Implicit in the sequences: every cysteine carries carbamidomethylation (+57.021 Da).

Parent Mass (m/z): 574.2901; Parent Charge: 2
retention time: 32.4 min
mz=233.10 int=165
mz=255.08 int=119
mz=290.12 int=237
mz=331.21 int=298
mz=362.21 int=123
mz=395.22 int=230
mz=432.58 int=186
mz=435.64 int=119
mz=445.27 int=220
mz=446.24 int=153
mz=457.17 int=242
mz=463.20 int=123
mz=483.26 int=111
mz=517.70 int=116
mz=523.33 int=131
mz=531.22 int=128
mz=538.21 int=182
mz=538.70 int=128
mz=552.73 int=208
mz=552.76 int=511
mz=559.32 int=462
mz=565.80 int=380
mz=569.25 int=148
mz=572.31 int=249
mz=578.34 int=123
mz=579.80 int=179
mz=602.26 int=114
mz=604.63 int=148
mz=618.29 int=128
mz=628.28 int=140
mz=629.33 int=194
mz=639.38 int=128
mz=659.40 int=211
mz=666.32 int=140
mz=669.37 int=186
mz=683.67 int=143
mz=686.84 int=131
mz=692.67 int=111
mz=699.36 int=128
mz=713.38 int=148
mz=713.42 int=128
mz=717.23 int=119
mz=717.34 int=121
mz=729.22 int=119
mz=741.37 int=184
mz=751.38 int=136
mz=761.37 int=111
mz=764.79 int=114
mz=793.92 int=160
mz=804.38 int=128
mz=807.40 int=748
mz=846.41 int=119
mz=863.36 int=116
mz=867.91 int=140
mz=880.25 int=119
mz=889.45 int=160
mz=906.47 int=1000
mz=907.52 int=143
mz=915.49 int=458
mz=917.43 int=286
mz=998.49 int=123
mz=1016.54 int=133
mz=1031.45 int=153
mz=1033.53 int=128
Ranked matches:
* MTGAEVLDVGR - 99%
Modifications: none
Formula: C47H82N14O17S
Theoretical neutral mass: 1146.5703 Da
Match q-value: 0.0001
From protein: Flagellar biosynthetic protein FliQ (fliQ, Q45974)
Organism: Caulobacter vibrioides
Precursor neutral mass: 1146.566 Da
Assignments: {"559.32": "y5", "915.49": "y9", "331.21": "y3", "290.12": "b3", "233.10": "b2", "446.24": "y4", "1016.54": "y10"}

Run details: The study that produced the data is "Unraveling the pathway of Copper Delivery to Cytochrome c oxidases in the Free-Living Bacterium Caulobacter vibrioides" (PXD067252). The sample under study is from Caulobacter vibrioides NA1000. Conditions of this sample: strain: NA1000; material: whole cells. Digest: trypsin. Acquisition was done on timsTOF Pro.